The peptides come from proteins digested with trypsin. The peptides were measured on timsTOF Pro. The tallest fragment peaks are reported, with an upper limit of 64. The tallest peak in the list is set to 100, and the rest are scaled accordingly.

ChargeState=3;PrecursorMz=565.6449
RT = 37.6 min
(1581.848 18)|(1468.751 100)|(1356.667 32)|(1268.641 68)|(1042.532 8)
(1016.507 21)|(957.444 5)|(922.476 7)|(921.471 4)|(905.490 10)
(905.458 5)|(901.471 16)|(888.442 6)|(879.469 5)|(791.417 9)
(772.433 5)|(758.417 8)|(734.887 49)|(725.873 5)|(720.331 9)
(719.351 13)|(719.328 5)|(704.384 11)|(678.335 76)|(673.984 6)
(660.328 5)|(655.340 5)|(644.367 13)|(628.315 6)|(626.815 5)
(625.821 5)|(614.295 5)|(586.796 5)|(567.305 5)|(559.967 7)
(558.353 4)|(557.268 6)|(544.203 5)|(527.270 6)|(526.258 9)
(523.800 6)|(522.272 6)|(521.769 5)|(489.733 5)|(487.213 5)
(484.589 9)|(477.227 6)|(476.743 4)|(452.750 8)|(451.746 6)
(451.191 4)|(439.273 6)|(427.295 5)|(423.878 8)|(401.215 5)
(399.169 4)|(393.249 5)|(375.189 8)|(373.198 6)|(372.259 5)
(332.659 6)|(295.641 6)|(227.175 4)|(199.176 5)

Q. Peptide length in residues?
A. Peptide length = 15 residues.

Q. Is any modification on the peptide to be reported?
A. No, none to report.

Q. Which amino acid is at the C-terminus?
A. Lysine [K].

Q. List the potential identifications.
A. LLLSPEHFNSANKPK
ID confidence: 99%

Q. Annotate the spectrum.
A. 227.18: b2+, 372.26: y3+, 401.22: internal-SANK, 427.30: b4+, 451.19: internal-SPEH, 521.77: y9++, 522.27: y9++ iso1, 559.97: precursor-NH3+++, 625.82: y11-H2O++, 644.37: y6+, 678.34: y12++, 725.87: y13-H2O++, 734.89: y13++, 758.42: y7+, 772.43: b7-H2O+, 791.42: y14++, 888.44: y8-NH3+, 905.49: y8+, 1042.53: y9+, 1268.64: y11+, 1468.75: y13+, 1581.85: y14+